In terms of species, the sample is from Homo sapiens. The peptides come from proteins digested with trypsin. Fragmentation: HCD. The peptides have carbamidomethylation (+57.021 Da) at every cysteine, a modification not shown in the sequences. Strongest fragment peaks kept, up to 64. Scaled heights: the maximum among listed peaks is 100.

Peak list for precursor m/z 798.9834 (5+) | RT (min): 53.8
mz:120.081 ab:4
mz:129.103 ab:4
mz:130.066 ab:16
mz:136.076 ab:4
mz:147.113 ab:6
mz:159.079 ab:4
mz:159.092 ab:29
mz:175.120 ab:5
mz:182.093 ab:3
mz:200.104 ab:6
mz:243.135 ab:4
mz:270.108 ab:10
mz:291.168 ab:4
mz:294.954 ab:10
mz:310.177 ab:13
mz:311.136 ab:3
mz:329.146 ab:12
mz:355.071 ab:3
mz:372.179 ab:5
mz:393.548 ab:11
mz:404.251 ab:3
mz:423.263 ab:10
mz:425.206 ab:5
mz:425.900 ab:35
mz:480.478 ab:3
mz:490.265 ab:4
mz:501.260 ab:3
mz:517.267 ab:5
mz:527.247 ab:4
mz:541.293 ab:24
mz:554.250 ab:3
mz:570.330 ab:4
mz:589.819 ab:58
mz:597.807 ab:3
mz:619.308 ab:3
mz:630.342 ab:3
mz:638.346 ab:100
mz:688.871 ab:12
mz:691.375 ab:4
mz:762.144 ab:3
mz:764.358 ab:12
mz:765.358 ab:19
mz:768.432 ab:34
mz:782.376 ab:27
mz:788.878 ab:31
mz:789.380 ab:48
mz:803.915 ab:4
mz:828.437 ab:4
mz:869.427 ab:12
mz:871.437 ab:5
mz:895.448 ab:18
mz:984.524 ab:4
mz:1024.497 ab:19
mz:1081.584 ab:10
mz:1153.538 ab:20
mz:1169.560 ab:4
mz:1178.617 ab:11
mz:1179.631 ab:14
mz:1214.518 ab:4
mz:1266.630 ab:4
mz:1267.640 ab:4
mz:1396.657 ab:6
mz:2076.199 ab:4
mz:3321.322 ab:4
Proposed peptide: PRHGIPNNQKDTVCEDMTFSTWTPPPGVHSQTLSR (60%)
Assignments:
638.35 → y12^2+
589.82 → y11^2+
425.90 → y12^3+
159.09 → imm W
541.29 → y10^2+
688.87 → y13^2+
1178.62 → y11
393.55 → y11^3+
1081.58 → y10
175.12 → y1
120.08 → imm F
828.44 → y7
691.38 → y6
984.52 → y9